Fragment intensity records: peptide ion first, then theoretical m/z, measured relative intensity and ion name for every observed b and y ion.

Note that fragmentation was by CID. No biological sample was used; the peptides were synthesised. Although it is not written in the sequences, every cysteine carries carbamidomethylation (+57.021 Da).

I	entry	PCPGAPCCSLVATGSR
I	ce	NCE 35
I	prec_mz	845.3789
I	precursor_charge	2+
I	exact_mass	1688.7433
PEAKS
258.091 4 b2; 262.151 1 y2; 319.172 1 y3; 355.143 1 b3; 412.165 1 b4; 420.220 1 y4; 483.202 8 b5; 491.257 4 y5
580.255 1 b6; 590.326 2 y6; 604.282 7 y11²⁺; 639.800 2 y12²⁺; 668.311 1 y13²⁺; 703.410 1 y7; 716.837 100 y14²⁺; 740.285 1 b7
790.442 2 y8; 796.853 7 y15²⁺; 900.316 1 b8; 950.472 1 y9; 987.348 1 b9; 1100.432 1 b10; 1110.503 1 y10; 1199.501 3 b11
1207.556 38 y11; 1270.538 1 b12; 1278.593 2 y12; 1335.614 1 y13; 1371.585 1 b13; 1432.667 25 y14; 1515.639 1 b15

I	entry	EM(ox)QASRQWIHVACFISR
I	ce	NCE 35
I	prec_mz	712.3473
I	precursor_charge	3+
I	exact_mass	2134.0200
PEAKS
262.151 2 y2; 277.085 1 b2; 360.161 1 b6²⁺; 375.235 3 y3; 377.189 1 y6²⁺; 405.144 1 b3; 424.190 2 b7²⁺; 476.181 1 b4
495.253 22 y8²⁺; 517.230 5 b8²⁺; 522.303 4 y4; 551.795 4 y9²⁺; 563.213 2 b5; 573.772 4 b9²⁺; 642.301 34 b10²⁺; 682.334 22 y5
691.835 100 b11²⁺; 719.314 1 b6; 727.354 6 b12²⁺; 753.371 42 y6; 807.369 3 b13²⁺; 830.430 8 y13²⁺; 847.373 3 b7; 852.440 30 y7
865.949 4 y14²⁺; 929.978 5 y15²⁺; 937.445 5 b15²⁺; 980.961 3 b16²⁺; 989.499 21 y8; 1033.452 3 b8; 1102.583 2 y9; 1146.536 12 b9
1288.662 1 y10; 1382.663 1 b11

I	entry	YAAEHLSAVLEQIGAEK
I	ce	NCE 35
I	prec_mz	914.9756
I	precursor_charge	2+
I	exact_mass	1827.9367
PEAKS
276.155 1 y2; 306.145 1 b3; 347.193 2 y3; 404.214 11 y4; 422.203 1 b8²⁺; 435.187 1 b4; 444.245 1 y8²⁺; 471.738 1 b9²⁺
517.298 8 y5; 528.280 1 b10²⁺; 529.298 1 y10²⁺; 572.246 16 b5; 592.801 1 b11²⁺; 629.356 1 y12²⁺; 645.357 9 y6; 685.330 39 b6
697.886 18 y13²⁺; 713.372 1 b13²⁺; 741.883 2 b14²⁺; 762.407 4 y14²⁺; 772.362 13 b7; 774.399 18 y7; 777.402 1 b15²⁺; 797.925 13 y15²⁺
833.444 5 y16²⁺; 841.923 2 b16²⁺; 843.400 18 b8; 887.483 35 y8; 942.468 28 b9; 986.552 29 y9; 1055.552 19 b10; 1057.589 29 y10
1144.621 100 y11; 1184.595 15 b11; 1257.705 44 y12; 1312.653 12 b12; 1394.764 17 y13; 1425.737 19 b13; 1482.759 5 b14; 1523.806 2 y14
1553.796 6 b15; 1594.844 1 y15; 1665.881 1 y16; 1682.838 4 b16

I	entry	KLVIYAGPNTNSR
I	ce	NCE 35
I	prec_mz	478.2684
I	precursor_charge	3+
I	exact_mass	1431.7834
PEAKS
171.131 1 b3²⁺; 175.119 3 y1; 239.124 1 y4²⁺; 242.186 2 b2; 262.151 3 y2; 296.146 1 y5²⁺; 309.205 3 b5²⁺; 341.255 14 b3
344.672 100 y6²⁺; 344.723 100 b6²⁺; 373.183 80 y7²⁺; 373.234 80 b7²⁺; 376.194 10 y3; 408.702 25 y8²⁺; 421.760 3 b8²⁺; 454.339 36 b4
477.242 1 y4; 490.233 24 y9²⁺; 529.306 12 b10²⁺; 546.775 20 y10²⁺; 586.327 4 b11²⁺; 591.284 8 y5; 596.309 8 y11²⁺; 617.402 37 b5
629.843 2 b12²⁺; 652.852 7 y12²⁺; 688.337 56 y6; 688.439 56 b6; 745.359 75 y7; 745.461 75 b7; 816.396 1 y8; 842.513 1 b8
956.556 2 b9; 979.459 1 y9; 1057.604 1 b10

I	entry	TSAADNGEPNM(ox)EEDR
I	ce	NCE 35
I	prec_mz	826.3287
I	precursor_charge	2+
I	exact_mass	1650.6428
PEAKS
260.124 1 b3; 290.146 1 y2; 331.161 2 b4; 419.188 4 y3; 446.188 3 b5; 453.685 1 y7²⁺; 518.206 1 y8²⁺; 546.717 1 y9²⁺
548.231 5 y4; 560.231 2 b6; 617.253 1 b7; 661.252 3 y11²⁺; 695.266 2 y5; 696.770 9 y12²⁺; 732.289 10 y13²⁺; 746.295 15 b8
775.805 1 y14²⁺; 809.309 11 y6; 843.348 2 b9; 906.362 100 y7; 957.391 1 b10; 1035.405 4 y8; 1092.426 14 y9; 1104.426 2 b11
1206.469 8 y10; 1233.469 1 b12; 1321.496 8 y11; 1362.511 2 b13; 1392.533 1 y12; 1463.570 1 y13; 1477.538 2 b14